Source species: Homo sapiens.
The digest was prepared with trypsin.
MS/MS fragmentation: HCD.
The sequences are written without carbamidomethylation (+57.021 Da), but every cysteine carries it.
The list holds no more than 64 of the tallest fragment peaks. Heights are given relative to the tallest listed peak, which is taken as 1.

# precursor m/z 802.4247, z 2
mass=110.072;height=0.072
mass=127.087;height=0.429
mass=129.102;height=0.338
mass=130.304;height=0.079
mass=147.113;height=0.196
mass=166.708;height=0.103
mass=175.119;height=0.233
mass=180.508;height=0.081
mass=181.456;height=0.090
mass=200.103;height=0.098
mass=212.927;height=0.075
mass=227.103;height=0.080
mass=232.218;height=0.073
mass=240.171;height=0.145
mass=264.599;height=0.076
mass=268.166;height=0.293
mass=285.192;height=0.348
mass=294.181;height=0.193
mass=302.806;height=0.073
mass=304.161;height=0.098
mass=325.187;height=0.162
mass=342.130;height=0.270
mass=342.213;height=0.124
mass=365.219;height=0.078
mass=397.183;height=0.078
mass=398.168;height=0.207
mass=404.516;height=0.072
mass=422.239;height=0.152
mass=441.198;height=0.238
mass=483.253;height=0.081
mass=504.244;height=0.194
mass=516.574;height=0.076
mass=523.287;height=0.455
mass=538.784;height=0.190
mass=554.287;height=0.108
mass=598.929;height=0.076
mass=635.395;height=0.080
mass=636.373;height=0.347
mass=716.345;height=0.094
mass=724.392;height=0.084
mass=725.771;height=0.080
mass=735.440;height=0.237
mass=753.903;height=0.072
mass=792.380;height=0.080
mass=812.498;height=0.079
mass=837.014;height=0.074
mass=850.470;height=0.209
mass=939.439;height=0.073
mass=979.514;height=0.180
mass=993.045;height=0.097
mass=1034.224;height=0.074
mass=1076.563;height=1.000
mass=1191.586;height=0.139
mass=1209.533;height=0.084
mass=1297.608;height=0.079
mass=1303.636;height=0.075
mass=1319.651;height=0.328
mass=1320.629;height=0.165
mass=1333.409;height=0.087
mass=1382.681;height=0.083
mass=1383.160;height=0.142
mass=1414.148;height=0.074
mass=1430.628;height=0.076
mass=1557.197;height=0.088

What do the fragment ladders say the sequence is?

The precursor's neutral mass is 1602.835 Da, given m/z 802.4247 and charge 2+.

Reading from the C-terminal end, the y series starts at water plus a proton (19.018):
y1 147.113: +128.095 = K
y2 294.181: +147.068 = F
y3 365.219: +71.038 = A
y4 422.239: +57.020 = G
y5 523.287: +101.048 = T
y6 636.373: +113.086 = L/I
y7 735.440: +99.067 = V
y8 850.470: +115.030 = D
y9 979.514: +129.044 = E
y10 1076.563: +97.049 = P
y11 1191.586: +115.023 = D
y? 1319.651: +128.065 = possibly Q, or A + G (order not shown)
From the last y ion to the whole peptide (MH+): 284.19 = possibly K + R (order not shown)

b ladder, starting at 1.007 for a proton, read from the N-terminus:
b2 285.192: +284.185 = possibly K + R (order not shown)
b3 342.213: +57.021 = G

Joining the ladders at b 342.213 and y 1191.586: 71.05 = A

So far the sequence reads {284.185}GADPEDVLTGAFK, with masses in place of the unread parts. L is written for L/I.

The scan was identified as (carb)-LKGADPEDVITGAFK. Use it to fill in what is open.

(carb)-LK weighs 284.185, for the gap of 284.185.
Whole peptide: calculated 1602.825 Da, measured 1602.835.

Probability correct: 95%
Peak labels: 129.102 = a1 | 147.113 = y1 | 227.103 = PE internal | 268.166 = b2-NH3 | 285.192 = b2 | 294.181 = y2 | 325.187 = b3-NH3 | 342.130 = DPE internal | 342.213 = b3 | 365.219 = y3 | 422.239 = y4 | 441.198 = PEDV internal | 523.287 = y5 | 538.784 = y10(2+) | 636.373 = y6 | 735.440 = y7 | 850.470 = y8 | 979.514 = y9 | 1076.563 = y10 | 1191.586 = y11 | 1319.651 = y13